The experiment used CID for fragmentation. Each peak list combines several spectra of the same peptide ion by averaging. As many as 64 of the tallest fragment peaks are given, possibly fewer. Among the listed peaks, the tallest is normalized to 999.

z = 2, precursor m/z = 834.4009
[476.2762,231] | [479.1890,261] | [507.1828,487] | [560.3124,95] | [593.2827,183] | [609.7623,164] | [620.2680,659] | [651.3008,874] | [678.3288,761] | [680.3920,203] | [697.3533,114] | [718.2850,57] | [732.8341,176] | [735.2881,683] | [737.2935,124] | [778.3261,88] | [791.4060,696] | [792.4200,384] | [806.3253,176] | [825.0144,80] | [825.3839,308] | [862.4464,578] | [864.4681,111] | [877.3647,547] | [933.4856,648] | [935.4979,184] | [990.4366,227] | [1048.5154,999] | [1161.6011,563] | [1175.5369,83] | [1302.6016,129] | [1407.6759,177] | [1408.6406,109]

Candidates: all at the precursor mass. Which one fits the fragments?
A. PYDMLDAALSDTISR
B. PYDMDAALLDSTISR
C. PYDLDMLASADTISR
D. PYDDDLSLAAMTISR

Option: A; peptide: PYDMLDAALSDTISR. Count the b and y ions that match: 14 for A, 8 for B, 4 for C and 4 for D.

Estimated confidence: almost certain, 99%
Fragment assignments:
476.2762 → y4
479.1890 → a4
507.1828 → b4
620.2680 → b5
678.3288 → y6
735.2881 → b6
778.3261 → a7
791.4060 → y7
792.4200 → y7 iso1
806.3253 → b7
825.3839 → parent-H2O²⁺
862.4464 → y8
877.3647 → b8
933.4856 → y9
990.4366 → b9
1048.5154 → y10
1161.6011 → y11
1407.6759 → y13